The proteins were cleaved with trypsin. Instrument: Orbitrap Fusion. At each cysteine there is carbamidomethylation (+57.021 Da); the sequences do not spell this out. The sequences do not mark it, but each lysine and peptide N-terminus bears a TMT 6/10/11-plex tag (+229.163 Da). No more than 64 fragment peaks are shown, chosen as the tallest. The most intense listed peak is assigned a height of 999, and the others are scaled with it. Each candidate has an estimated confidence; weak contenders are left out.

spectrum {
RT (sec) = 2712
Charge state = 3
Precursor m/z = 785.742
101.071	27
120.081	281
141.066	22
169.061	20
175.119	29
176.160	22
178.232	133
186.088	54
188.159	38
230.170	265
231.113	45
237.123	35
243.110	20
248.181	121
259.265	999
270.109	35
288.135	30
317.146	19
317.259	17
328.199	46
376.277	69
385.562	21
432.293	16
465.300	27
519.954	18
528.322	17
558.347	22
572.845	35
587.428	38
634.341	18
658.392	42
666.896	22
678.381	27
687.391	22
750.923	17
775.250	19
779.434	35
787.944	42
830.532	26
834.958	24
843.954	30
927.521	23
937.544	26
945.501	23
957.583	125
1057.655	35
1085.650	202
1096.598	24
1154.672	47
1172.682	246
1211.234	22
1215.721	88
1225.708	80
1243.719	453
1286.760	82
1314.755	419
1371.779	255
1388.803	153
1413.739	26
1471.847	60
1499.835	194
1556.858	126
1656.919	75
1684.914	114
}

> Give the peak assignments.
237.123 is y2 +FA, 587.428 is b1 +K, 957.583 is b4 +QNQ, 1085.650 is b5 +Q, 1172.682 is b6 +S, 1243.719 is b7 +A, 1314.755 is b8 +A, 1371.779 is b9 +G, 1499.835 is b10 +Q, 1556.858 is b11 +G, 1684.914 is b12 +Q, 1154.672 is b6-18, 1225.708 is b7-18, 1057.655 is a5, 1215.721 is a7, 1286.760 is a8, 1471.847 is a10, 1656.919 is a12, 186.088 is internal GQ, 243.110 is internal QN, 101.071 is Q immonium, 120.081 is F immonium, 230.170 is whole tag

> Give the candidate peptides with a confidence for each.
#1 KQNQQSAAGQGQFGTEFA | 99%

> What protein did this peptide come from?
Small, acid-soluble spore protein gamma-type (P84585), residues 42 to 59 (not unique: other genes encoding it, 2).

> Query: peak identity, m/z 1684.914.
The peak at m/z 1684.914 is b12: the first 12 residues (KQNQQSAAGQGQ), charge 1+.